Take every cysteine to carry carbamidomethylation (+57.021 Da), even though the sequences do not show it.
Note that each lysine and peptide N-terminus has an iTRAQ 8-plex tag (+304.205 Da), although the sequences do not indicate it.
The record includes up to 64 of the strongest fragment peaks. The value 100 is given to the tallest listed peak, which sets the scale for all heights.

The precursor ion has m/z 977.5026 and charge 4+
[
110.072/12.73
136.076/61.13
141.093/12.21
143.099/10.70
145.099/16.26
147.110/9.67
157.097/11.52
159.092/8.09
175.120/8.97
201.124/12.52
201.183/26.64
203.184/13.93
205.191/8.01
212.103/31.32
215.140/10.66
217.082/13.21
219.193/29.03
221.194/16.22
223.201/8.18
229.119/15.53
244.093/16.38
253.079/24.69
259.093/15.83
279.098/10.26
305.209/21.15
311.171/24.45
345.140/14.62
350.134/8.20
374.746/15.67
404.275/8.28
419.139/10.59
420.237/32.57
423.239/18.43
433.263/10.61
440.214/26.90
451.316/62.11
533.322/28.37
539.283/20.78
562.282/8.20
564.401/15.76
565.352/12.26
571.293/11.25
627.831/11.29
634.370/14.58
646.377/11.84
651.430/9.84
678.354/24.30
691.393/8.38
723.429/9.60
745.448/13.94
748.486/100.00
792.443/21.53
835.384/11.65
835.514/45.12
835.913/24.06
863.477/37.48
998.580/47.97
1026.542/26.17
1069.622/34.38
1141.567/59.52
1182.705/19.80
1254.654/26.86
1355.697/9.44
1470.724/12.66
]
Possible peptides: {"DITGTAYDLTDQASLDSDPNVEVIAYSPSLK": "very high, 99%"}
Mods: only the fixed ones | Molecular formula: C157[13C]14H272N40[15N]2O61 | Monoisotopic mass: 3905.9883 Da | Share of listed intensity explained: 67% | Measured neutral mass: 3905.981 Da
Marked peaks:
451.316  y1
564.401  y2
651.430  y3
748.486  y4
374.746  y4++
835.514  y5
998.580  y6
1069.622  y7
1182.705  y8
420.237  b1
533.322  b2
634.370  b3
691.393  b4
792.443  b5
863.477  b6
1026.542  b7
1141.567  b8
1254.654  b9
1355.697  b10
1470.724  b11
201.124  internal SL
212.103  internal PN
215.140  internal IT
217.082  internal TD
229.119  internal DL
244.093  internal DQ
279.098  internal YD
311.171  internal PNV
345.140  internal TDQ
350.134  internal AYD
440.214  internal PNVE
539.283  internal PNVEV
136.076  Imm-Y

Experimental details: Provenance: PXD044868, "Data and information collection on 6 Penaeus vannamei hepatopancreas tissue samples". The sample originates from Penaeus vannamei. Shrimp (Penaeus vannamei) were injected with dsRNA against interferon regulatory factor (PvIRF) or control EGFP dsRNA, then infected with white spot syndrome virus 12 h later. Hepatopancreas was collected 12 h after infection, pooled into three subgroups per group, and profiled by iTRAQ quantitative proteomics. Recorded for this sample: material: hepatopancreas; treatment: white spot syndrome virus infection; time: 12 h post infection. Proteins were proteolysed with trypsin. MS/MS acquired on Q Exactive HF.